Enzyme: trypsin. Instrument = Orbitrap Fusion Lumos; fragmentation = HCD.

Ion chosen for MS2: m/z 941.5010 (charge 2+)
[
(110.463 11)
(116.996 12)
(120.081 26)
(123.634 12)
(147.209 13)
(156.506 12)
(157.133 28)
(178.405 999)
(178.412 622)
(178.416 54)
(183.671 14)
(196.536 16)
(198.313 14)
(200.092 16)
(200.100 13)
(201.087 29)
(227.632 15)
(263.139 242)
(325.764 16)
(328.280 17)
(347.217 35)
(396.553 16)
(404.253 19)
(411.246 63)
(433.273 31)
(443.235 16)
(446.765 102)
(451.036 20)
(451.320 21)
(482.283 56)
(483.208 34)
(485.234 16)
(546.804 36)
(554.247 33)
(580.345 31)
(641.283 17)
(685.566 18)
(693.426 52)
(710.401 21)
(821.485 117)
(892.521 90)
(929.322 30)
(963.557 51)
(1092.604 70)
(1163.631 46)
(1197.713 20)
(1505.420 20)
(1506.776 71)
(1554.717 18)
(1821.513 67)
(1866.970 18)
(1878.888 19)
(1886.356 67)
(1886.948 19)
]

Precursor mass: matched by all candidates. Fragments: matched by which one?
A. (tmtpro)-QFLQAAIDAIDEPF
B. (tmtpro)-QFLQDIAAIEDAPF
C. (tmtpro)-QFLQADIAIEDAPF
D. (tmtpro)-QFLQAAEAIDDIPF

D; (tmtpro)-QFLQAAEAIDDIPF. Matched b and y ions per candidate: 7 for A, 5 for B, 6 for C and 10 for D.

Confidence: 0.99
Marked peaks: y2 = 263.139 | b1 = 433.273 | b2 = 580.345 | b3 = 693.426 | b4 = 821.485 | b5 = 892.521 | b6 = 963.557 | b7 = 1092.604 | b8 = 1163.631 | b11 = 1506.776 | immonium F = 120.081